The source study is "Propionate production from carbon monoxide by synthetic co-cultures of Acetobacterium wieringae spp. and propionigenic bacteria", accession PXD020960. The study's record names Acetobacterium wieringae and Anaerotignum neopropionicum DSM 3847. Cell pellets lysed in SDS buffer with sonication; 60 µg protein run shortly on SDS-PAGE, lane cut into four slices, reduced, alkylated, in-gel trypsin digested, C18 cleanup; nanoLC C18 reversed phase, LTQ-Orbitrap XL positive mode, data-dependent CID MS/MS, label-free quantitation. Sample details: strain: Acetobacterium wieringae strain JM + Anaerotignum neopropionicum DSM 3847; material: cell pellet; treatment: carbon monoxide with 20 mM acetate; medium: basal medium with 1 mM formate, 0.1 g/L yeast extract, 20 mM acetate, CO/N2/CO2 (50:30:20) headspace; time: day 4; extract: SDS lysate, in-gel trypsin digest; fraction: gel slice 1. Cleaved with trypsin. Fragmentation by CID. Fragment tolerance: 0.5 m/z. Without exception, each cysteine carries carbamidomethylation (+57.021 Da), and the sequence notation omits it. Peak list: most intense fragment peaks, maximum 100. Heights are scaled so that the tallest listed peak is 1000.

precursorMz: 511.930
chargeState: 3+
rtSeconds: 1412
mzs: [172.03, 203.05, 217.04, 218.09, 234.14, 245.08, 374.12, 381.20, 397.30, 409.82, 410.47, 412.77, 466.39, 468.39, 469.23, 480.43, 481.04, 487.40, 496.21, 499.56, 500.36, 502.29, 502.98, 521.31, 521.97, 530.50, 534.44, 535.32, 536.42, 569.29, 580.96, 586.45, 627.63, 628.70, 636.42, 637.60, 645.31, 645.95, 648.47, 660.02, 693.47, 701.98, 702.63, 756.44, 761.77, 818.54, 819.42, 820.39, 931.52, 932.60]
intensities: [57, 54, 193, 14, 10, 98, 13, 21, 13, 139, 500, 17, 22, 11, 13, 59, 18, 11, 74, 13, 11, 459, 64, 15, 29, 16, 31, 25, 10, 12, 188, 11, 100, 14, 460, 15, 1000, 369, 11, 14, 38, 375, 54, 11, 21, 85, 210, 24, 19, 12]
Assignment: MIETQGLNIHYSK
Certainty: 0.98
PTMs: none; Formula: C67H108N18O21S; Bond coverage: 6 of 12; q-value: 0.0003; Source protein: 3-deoxy-7-phosphoheptulonate synthase (aroF, A0A1F2PIE3); Position in protein: 20-32
Interpreted peaks: a2 or y2-NH3 (217.04), b2 (245.08), y6(2+) (381.20), y8(2+) (466.39), y4 (534.44), y10(2+) (580.96), y11-H2O(2+) (636.42), y11(2+) (645.31), y12(2+) (701.98)